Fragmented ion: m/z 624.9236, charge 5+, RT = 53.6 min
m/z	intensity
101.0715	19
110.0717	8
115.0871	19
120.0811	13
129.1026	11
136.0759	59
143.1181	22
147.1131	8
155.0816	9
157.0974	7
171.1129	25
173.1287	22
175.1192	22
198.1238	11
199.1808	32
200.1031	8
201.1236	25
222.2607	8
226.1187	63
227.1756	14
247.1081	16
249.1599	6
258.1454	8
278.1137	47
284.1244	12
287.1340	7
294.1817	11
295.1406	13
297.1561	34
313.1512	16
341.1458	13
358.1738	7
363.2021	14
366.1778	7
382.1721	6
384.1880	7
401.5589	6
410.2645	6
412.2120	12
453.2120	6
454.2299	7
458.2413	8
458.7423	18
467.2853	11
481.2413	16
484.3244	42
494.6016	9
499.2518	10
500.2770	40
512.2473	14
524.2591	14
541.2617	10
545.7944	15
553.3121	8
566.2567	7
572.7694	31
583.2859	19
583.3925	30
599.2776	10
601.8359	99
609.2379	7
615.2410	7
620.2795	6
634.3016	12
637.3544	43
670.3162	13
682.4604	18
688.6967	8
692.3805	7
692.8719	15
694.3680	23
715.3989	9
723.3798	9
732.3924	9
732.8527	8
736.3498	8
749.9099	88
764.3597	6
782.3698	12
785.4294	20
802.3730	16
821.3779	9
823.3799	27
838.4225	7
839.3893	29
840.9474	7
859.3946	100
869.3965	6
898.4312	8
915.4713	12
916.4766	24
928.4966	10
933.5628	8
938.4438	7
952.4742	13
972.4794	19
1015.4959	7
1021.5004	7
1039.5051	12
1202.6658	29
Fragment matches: y1 = 175.1192, y4 = 484.3244, y5 = 583.3925, y6 = 682.4604, y7(2+) = 410.2645, y8 = 933.5628, y8(2+) = 467.2853, y10(2+) = 553.3121, y11 = 1202.6658, y11(2+) = 601.8359, y11(3+) = 401.5589, y12(2+) = 637.3544, y14(2+) = 749.9099, y14(3+) = 500.2770, y15(2+) = 785.4294, y18(2+) = 928.4966, y20(3+) = 694.3680, y21(3+) = 723.3798, b2 = 171.1129, b3 = 258.1454, b6 = 499.2518, b9 = 782.3698, b10 = 839.3893, b11 = 952.4742, b12 = 1039.5051, y13-18(2+) = 692.3805, y13-17(2+) = 692.8719, y16-17(2+) = 840.9474, b4-18 = 297.1561, b6-18 = 481.2413, b9-18 = 764.3597, b10-18 = 821.3779, b12-18 = 1021.5004, a2 = 143.1181, int(GP) = 155.0816, int(IS-28) = 173.1287, int(PQ-28) = 198.1238, int(AQ) = 200.1031, int(IS) = 201.1236, int(PQ) = 226.1187, int(PGE) = 284.1244, int(QSA) = 287.1340, int(SPQ-18) = 295.1406, int(SPQ) = 313.1512, int(PGEG) = 341.1458, int(SAQA) = 358.1738, int(PQSA) = 384.1880, int(PGEGI) = 454.2299, int(PQSAQ) = 512.2473, int(PGEGIS) = 541.2617, int(PQAPGD) = 566.2567, int(PQSAQA) = 583.2859, int(PGDNHV) = 620.2795, imm Q = 101.0715, imm H = 110.0717
Proposed sequence: VASGPSPGEGISPQSAQAPQAPGDNHVVPVLR picked at isotope +1 (confidence 90%)
Modifications: none | Backbone bonds with an ion: 19 of 31 | Protein: Major vault protein (MVP, Q14764) | Protein positions: 862-893 | Protein's organism: Homo sapiens | Stretches of unproven order: V1-A2, G4-S6, P7-E9, P13-Q14, S15-Q17, P19-Q20, G23-D24, P29-L31

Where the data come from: Sample species: Homo sapiens. Recorded for this sample: material: kidney tissue; method: LC-MS/MS, Q Exactive HF. The sample was digested using trypsin. Frag. method: HCD.